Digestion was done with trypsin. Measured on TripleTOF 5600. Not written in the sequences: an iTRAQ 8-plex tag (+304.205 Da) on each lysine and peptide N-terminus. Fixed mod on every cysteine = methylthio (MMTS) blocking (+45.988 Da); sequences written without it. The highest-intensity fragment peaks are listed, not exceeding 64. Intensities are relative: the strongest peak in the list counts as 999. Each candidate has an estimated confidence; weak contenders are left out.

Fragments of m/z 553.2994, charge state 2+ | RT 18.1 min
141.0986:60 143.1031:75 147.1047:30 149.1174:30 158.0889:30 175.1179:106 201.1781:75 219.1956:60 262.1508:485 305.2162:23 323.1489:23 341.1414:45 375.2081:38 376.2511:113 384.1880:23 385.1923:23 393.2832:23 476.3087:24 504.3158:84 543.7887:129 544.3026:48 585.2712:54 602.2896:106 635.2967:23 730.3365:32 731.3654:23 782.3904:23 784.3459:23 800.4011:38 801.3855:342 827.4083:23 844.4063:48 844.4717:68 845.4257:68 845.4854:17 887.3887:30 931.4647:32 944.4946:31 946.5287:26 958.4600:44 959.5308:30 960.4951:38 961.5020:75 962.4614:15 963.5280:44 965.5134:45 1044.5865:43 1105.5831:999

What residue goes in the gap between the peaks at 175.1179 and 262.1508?
The spacing comes out at 87.0329. That corresponds to serine (S), residue mass 87.0320.

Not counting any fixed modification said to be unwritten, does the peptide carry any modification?
Negative.

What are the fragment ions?
175.1179: y1; 262.1508: y2; 602.2896: y5; 730.3365: y6; 376.2511: b1; 504.3158: b2; 931.4647: b6; 585.2712: y5-17; 827.4083: b5-17; 476.3087: a2; 544.3026: parent-18^2; 1105.5831: parent

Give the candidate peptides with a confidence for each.
#1 AQPQDSR: probable, 85%
#2 anything else: unlikely, 15%

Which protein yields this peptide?
Splicing factor 3B subunit 2 (SF3B2, Q13435), residues 878 to 884.

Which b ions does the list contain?
b1, b2 and b6.

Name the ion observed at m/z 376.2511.
The peak at m/z 376.2511 is b1: the first residue (A), charge 1+.

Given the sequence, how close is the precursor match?
The error is +1.1 ppm relative to the theoretical m/z of 553.2988.